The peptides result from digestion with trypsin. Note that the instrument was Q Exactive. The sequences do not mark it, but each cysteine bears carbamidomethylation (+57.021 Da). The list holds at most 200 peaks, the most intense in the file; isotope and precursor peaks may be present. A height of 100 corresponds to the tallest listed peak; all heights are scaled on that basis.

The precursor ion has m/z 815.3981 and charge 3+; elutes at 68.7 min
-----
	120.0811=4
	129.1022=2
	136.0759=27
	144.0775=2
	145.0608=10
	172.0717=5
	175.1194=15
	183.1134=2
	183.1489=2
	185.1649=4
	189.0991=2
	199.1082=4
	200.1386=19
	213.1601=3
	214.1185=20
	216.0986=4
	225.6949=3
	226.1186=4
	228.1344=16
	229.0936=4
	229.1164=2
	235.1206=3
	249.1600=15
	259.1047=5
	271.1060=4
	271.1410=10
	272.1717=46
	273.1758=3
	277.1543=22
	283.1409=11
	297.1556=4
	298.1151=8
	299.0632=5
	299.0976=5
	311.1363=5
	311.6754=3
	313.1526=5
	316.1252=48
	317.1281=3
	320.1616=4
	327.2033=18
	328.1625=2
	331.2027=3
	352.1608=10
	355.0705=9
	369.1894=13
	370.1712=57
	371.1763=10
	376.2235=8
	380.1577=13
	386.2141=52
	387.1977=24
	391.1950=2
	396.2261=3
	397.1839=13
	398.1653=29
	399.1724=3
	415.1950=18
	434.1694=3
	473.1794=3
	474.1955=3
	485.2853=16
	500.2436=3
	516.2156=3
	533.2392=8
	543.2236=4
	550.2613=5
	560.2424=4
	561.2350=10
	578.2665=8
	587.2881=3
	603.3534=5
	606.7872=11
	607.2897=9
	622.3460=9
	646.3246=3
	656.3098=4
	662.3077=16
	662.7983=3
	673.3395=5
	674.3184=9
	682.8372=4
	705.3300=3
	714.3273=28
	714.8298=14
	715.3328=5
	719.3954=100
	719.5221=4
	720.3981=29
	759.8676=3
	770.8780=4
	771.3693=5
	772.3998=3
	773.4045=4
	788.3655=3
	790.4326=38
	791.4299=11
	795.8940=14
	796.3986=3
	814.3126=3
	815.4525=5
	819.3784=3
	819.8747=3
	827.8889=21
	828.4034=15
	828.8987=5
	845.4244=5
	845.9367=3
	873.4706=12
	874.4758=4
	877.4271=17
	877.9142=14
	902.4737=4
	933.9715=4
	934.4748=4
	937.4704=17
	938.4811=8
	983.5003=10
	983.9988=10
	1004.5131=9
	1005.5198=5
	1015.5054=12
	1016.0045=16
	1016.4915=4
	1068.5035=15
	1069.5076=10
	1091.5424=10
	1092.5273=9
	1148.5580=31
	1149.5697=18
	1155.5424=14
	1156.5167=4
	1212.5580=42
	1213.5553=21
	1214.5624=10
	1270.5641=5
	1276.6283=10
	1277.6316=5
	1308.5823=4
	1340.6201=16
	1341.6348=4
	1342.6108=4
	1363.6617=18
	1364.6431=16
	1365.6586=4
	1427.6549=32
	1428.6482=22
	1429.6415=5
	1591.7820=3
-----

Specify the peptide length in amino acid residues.
A total of 23 residues.

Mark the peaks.
y1 = 175.1194, y2 = 272.1717, y3 = 386.2141, y4 = 485.2853, y5 = 622.3460, y5 2+ = 311.6754, y6 = 719.3954, y7 = 790.4326, y8 = 937.4704, y9 = 1068.5035, y10 = 1155.5424, y11 = 1212.5580, y11 2+ = 606.7872, y12 = 1340.6201, y13 = 1427.6549, y13 2+ = 714.3273, y14 2+ = 770.8780, y15 2+ = 827.8889, y16 2+ = 877.4271, y17 2+ = 933.9715, y18 2+ = 1015.5054, b2 = 145.0608, b3 = 259.1047, b4 = 316.1252, b5 = 415.1950, b6 = 578.2665, y3-NH3 = 369.1894, y7-NH3 = 773.4045, y8-CH4SO = 873.4706, y9-CH4SO = 1004.5131, y10-CH4SO = 1091.5424, y11-CH4SO = 1148.5580, y12-CH4SO = 1276.6283, y12-NH3 2+ = 662.3077, y13-CH4SO = 1363.6617, y13-H2O 2+ = 705.3300, y15-CH4SO 2+ = 795.8940, y15-NH3 2+ = 819.3784, y16-CH4SO 2+ = 845.4244, y18-CH4SO 2+ = 983.5003, b4-H2O = 298.1151, b4-NH3 = 299.0976, b5-H2O = 397.1839, b5-NH3 = 398.1653, b6-H2O = 560.2424, b6-NH3 = 561.2350, b7-H2O = 673.3395, b7-NH3 = 674.3184, b8-H2O = 772.3998, a5 = 387.1977, a6 = 550.2613, internal GN-CO = 144.0775, internal GN = 172.0717, internal LV-CO = 185.1649, internal NL-CO = 200.1386, internal LV = 213.1601, internal VN = 214.1185, internal SQ = 216.0986, internal NL = 228.1344, internal GNG = 229.0936, internal PH = 235.1206, internal YL-CO = 249.1600, internal NGV = 271.1410, internal YL = 277.1543, internal GVY = 320.1616, internal LVN = 327.2033, internal GNGV = 328.1625, internal VYL = 376.2235, Imm-Y = 136.0759, y2 13C = 273.1758, b4 13C = 317.1281, b5-NH3 13C = 399.1724, y11 2+ 13C = 607.2897, y13 2+ 13C = 714.8298, y13 2+ 13C2 = 715.3328, y6 13C = 720.3981, y7 13C = 791.4299, y15-CH4SO 2+ 13C = 796.3986, y15-NH3 2+ 13C = 819.8747, y8-CH4SO 13C = 874.4758, y17 2+ 13C = 934.4748, y8 13C = 938.4811, y18-CH4SO 2+ 13C = 983.9988, y9-CH4SO 13C = 1005.5198, y18 2+ 13C = 1016.0045, y9 13C = 1069.5076, y11-CH4SO 13C = 1149.5697, y11 13C = 1213.5553, y11 13C2 = 1214.5624, y12-CH4SO 13C = 1277.6316, y12 13C = 1341.6348, y13 13C = 1428.6482, y13 13C2 = 1429.6415

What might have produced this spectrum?
SGNGVYLVNLSQGSMM[Oxidation]APHVNPR
Posterior probability: 98%

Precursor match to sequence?
Taking 815.3985 as the calculated m/z, the error equals -0.5 ppm.

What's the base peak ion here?
m/z 719.3954 is labelled y6, which refers to the last 6 residues (PHVNPR), charge 1+.